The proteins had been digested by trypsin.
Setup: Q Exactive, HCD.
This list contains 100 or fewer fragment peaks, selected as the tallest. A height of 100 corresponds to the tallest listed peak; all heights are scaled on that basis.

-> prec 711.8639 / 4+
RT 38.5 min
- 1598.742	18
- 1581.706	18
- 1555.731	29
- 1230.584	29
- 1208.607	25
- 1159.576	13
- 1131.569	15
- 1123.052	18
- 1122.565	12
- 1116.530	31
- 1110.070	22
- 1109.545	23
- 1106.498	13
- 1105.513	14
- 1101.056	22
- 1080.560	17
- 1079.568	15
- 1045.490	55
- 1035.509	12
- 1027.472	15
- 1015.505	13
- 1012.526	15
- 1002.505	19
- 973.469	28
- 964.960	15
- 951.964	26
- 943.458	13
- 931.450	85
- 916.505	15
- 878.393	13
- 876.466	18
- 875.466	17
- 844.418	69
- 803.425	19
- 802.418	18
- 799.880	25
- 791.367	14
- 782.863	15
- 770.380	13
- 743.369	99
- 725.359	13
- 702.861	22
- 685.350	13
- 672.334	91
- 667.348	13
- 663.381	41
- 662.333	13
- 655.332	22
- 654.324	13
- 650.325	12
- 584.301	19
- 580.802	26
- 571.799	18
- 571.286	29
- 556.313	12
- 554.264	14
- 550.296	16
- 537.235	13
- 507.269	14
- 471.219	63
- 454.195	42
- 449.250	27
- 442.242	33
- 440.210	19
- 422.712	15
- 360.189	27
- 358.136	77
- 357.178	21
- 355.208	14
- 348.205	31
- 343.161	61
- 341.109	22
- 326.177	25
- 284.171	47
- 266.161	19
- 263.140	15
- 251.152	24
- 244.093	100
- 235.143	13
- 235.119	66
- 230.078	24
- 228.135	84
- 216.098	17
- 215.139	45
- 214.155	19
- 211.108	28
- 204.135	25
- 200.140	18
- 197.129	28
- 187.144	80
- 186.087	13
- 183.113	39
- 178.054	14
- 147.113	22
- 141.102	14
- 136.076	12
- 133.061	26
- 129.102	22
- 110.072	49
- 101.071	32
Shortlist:
1) INDQITITPHIPNR(+0.98)NANSTATESAHK: 0.98
Modifications: citrullination on R14 | Calculated mass: 2843.4162 Da | Cleavages seen: 19 of 25 | Measured neutral mass: 2843.426 Da
Assigned peaks:
101.071 immonium Q
110.072 immonium H
129.102 y1-18
147.113 y1
186.087 internal NA
187.144 internal IT-28
197.129 internal IT-18
200.140 a2
211.108 b2-17
215.139 internal IT
216.098 internal DQ-28
228.135 b2
230.078 internal ND
235.119 internal PH
244.093 internal DQ
251.152 internal HI
266.161 y2-18
284.171 y2
343.161 b3
348.205 internal PHI
355.208 y3
357.178 internal DQI
358.136 internal NDQ
422.712 y8^2
442.242 y4
449.250 internal ITPH
454.195 b4-17
471.219 b4
554.264 y5-17
556.313 a5
571.286 y5
584.301 b5
654.324 y6-18
667.348 b6-18
672.334 y6
685.350 b6
725.359 y7-18
743.369 y7
791.367 y15-17^2
799.880 y15^2
844.418 y8
931.450 y9
964.960 y18-17^2
973.469 y18^2
1015.505 y19-17^2
1027.472 y10-18
1045.490 y10
1080.560 y20^2
1116.530 y11
1122.565 y21-17^2
1230.584 y12
1581.706 y15-17
1598.742 y15